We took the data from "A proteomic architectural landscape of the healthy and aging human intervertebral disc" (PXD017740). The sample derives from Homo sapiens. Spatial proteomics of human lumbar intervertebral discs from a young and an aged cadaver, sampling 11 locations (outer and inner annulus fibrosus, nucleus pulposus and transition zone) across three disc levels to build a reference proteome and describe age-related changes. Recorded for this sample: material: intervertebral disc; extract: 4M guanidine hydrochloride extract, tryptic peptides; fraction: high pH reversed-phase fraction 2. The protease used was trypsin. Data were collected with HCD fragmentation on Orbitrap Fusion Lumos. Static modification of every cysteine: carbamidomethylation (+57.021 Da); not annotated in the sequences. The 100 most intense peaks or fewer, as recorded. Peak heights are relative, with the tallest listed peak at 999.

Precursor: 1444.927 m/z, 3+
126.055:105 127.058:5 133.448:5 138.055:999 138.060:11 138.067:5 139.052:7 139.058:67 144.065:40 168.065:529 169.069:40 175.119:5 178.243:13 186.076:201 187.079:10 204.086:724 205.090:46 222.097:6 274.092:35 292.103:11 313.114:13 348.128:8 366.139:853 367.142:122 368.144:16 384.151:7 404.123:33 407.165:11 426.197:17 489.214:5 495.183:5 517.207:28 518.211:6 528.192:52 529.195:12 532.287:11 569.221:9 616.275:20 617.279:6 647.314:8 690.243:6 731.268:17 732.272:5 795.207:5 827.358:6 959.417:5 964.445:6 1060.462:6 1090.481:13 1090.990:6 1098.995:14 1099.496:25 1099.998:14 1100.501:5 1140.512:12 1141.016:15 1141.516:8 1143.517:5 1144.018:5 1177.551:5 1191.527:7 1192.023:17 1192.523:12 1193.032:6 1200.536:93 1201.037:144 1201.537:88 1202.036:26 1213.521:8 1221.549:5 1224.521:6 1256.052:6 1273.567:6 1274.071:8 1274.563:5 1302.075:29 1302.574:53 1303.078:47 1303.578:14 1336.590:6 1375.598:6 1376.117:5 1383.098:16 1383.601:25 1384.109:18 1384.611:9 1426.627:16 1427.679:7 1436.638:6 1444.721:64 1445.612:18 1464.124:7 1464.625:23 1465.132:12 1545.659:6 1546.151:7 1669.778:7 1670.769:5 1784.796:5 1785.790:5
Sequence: DQCIVDDITYNVNDTFHK with an N-glycan of about 2134 Da, composition not settled, taking the precursor as the M+2 isotope peak
Confidence: fairly high
Precursor neutral mass: 4331.759 Da
Fragment assignments:
- y4, 532.287
- b3, 404.123
- b4, 517.207
- b5, 616.275
- a4, 489.214
- ox HexNAc fragment, 138.055
- ox HexNAc fragment, 144.065
- ox HexNAc-2H2O, 168.065
- ox HexNAc-H2O, 186.076
- ox HexNAc, 204.086
- ox HexHexNAc, 366.139
- ox Hex2HexNAc, 528.192
- Y0²⁺, 1098.995
- Y1²⁺, 1200.536
- Y2²⁺, 1302.075
- Y3²⁺, 1383.098
- ox HexNAc-2H2O M+1, 169.069
- ox HexNAc-H2O M+1, 187.079
- ox HexNAc M+1, 205.090
- ox HexHexNAc M+1, 367.142
- ox HexHexNAc M+2, 368.144
- b4 M+1, 518.211
- ox Hex2HexNAc M+1, 529.195
- b5 M+1, 617.279
- Y0²⁺ M+1, 1099.496
- Y0²⁺ M+2, 1099.998
- Y0²⁺ M+3, 1100.501
- Y1²⁺ M+1, 1201.037
- Y1²⁺ M+2, 1201.537
- Y1²⁺ M+3, 1202.036
- Y2²⁺ M+1, 1302.574
- Y2²⁺ M+2, 1303.078
- Y2²⁺ M+3, 1303.578
- Y3²⁺ M+1, 1383.601
- Y3²⁺ M+2, 1384.109
- Y3²⁺ M+3, 1384.611